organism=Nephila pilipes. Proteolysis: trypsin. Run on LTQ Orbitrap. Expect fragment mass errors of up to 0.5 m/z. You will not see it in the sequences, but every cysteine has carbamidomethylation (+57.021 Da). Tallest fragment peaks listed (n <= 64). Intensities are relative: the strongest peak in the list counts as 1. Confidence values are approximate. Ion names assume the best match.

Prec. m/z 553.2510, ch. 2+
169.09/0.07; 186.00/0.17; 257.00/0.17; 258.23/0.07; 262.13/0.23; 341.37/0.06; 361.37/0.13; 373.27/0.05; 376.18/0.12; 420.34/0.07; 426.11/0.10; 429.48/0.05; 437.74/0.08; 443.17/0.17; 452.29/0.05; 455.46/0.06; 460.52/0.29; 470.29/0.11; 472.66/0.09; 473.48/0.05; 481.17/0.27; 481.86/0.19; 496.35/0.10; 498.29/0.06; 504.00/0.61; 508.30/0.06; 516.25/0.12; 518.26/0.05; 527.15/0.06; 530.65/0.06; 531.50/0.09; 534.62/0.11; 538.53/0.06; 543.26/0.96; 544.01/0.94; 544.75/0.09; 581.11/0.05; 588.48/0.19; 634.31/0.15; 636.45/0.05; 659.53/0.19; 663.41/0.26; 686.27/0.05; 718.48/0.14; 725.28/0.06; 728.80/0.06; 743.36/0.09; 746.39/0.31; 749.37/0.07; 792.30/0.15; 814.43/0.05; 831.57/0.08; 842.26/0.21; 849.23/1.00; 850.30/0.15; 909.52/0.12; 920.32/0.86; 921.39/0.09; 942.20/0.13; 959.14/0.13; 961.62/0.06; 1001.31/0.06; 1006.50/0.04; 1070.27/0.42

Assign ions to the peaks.
169.09 b(2)-NH3 | 186.00 b(2) | 257.00 b(3) | 420.34 y(3) | 426.11 b(5)-NH3 | 443.17 b(5) | 496.35 y(9)++ | 686.27 b(7) | 792.30 y(6) | 849.23 y(7) | 850.30 y(7) isotope | 920.32 y(8) | 921.39 y(8) isotope | 942.20 b(9)-NH3

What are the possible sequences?
NAAGENECIK - 0.99

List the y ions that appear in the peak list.
y3, y6, y7, y8 and y9.

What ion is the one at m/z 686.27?
The signal at m/z 686.27 is annotated b(7): the first 7 residues (NAAGENE), charge 1+.

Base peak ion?
The ion observed at m/z 849.23 is y(7). It represents the last 7 residues (GENECIK), charge 1+.